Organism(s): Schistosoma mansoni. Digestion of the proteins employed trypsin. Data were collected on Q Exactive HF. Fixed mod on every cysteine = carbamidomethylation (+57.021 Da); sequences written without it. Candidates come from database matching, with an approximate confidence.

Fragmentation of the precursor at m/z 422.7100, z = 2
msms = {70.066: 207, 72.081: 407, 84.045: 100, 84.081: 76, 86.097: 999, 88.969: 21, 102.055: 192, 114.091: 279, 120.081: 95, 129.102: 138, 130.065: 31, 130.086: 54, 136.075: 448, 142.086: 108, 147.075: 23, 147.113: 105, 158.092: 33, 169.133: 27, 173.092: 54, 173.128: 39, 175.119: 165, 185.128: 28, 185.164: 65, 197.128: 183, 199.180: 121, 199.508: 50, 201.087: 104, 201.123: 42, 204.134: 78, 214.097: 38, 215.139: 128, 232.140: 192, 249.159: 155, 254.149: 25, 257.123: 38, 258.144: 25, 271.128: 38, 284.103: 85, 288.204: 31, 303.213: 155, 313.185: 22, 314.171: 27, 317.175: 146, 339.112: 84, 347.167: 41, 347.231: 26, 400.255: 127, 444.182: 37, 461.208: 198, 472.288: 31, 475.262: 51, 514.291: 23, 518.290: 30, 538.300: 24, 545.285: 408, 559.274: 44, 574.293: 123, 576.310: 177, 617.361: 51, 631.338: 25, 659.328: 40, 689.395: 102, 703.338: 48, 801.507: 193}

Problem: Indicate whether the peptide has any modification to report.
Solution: Yes, the peptide bears acetylation on the N-terminus.

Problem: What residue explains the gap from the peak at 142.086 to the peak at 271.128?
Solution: With a residue mass of 129.043, glutamate (E) matches the gap of 129.042.

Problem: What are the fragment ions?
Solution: 72.081 = imm(V) | 84.045 = imm(E-H2O) | 86.097 = imm(L/I) | 102.055 = imm(E) | 114.091 = a1 | 142.086 = b1 | 158.092 = y1-NH3 | 175.119 = y1 | 232.140 = y2 | 271.128 = b2 | 347.167 = y3 | 444.182 = y4-NH3 | 461.208 = y4 | 574.293 = y5 | 703.338 = y6

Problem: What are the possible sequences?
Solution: (ac)-VEINDGR - 99%

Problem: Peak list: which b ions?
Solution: b1 and b2.